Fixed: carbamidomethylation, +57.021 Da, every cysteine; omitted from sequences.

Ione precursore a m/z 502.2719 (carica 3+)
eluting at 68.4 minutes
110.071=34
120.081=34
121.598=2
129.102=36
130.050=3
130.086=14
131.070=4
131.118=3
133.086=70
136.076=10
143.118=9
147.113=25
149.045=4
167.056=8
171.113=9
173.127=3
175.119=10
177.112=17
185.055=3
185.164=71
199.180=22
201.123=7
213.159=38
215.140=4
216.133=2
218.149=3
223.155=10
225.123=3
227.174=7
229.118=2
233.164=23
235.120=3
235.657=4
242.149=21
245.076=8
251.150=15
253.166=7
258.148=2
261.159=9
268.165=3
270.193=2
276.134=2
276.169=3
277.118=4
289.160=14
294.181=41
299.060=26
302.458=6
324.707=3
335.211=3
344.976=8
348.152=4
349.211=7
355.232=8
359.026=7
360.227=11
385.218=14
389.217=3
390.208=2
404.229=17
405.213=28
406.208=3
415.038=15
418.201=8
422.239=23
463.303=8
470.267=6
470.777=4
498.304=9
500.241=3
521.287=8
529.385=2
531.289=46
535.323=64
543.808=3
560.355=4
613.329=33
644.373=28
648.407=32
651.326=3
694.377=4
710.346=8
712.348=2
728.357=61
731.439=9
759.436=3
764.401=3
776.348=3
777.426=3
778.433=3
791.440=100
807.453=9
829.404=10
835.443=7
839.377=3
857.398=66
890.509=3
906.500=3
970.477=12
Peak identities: y1 +K 147.11, y2 +F 294.18, y3 +Q 422.24, y4 +L 535.32, y4++ 268.17, y5 +L 648.41, y5++ 324.71, b2 +IR 270.19, b3 +D 385.22, b4 +L 498.30, b5 +D 613.33, b6 +D 728.36, b7 +E 857.40, b8 +L 970.48, y1-H2O 129.10, y1-NH3 130.09, y2-H2O 276.17, y3-H2O 404.23, y3-NH3 405.21, y6-H2O 759.44, b2-NH3 253.17, b6-H2O 710.35, a7 829.40, internal LLQ 355.23, internal LQF 389.22, immonium F 120.08
Proposed sequence: IRDLDDELLQFK
Confidence: confident, 99%
Other candidates: -
Mods: none
Molecular formula: C67H109N17O22
Mass error: +0.4 ppm
Matched intensity: 40%
Cleavages seen: 10 of 11
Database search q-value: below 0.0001
Protein match: Leucine-rich repeat-containing protein 51 (100122582, A0A7M7G7C9)
Protein positions: 100-111
Neutral mass: 1503.794 Da
Order taken from the database: I1-R2

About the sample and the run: Sample organism: Nasonia vitripennis. Enzyme used for proteolysis: trypsin. Source instrument: Q Exactive HF.